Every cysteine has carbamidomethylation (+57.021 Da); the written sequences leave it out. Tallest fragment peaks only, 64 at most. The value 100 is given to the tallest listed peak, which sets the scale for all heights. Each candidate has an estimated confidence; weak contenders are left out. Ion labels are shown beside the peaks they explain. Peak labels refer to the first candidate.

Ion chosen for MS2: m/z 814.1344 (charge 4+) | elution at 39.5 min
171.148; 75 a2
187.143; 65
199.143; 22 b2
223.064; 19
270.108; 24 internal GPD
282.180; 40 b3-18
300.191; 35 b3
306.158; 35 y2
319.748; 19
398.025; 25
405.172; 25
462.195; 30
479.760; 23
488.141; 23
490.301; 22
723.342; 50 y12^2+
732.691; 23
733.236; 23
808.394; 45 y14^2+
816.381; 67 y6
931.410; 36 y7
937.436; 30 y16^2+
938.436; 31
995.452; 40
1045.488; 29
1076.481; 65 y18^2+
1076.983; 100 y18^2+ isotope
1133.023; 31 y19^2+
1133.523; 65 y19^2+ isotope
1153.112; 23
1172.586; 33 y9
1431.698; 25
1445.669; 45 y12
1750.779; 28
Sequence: VVTLSGPDGYIYDEEGISGEKIDHMLEMR - 90%
Matched intensity: 63%
Bonds covered: 11 of 28
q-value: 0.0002
From protein: Glutamate dehydrogenase (Fjoh_0708, A5FM33)
Protein positions: 256-284

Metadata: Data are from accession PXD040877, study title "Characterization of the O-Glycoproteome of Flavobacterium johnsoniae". Species sampled: Flavobacterium johnsoniae UW101. Sample conditions: strain: UW101; material: soluble fraction; extract: SDS-PAGE gel bands, trypsin digest. Digestion: trypsin. Which instrument? Orbitrap Fusion Lumos.